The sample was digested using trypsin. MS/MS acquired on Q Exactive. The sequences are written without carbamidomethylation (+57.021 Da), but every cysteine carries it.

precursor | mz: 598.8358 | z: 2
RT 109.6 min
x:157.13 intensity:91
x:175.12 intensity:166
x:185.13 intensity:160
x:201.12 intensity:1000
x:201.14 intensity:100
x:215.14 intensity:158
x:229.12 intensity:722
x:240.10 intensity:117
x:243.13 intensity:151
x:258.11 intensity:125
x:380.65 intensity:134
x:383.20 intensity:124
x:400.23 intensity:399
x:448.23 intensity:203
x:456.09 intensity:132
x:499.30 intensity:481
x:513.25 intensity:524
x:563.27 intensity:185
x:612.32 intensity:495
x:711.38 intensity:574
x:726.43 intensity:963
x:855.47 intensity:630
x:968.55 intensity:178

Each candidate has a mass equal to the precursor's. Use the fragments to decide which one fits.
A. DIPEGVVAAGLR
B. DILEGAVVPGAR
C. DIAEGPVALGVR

Candidate B. In terms of matched b and y ions, the counts are 3 for A, 7 for B and 3 for C.

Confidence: near certain
Peaks accounted for: 201.12 -> a2, 726.43 -> y8, 229.12 -> b2, 855.47 -> y9, 499.30 -> y5, 400.23 -> y4, 968.55 -> y10, 175.12 -> y1, 215.14 -> internal LE-CO, 243.13 -> internal LE, 383.20 -> y4-NH3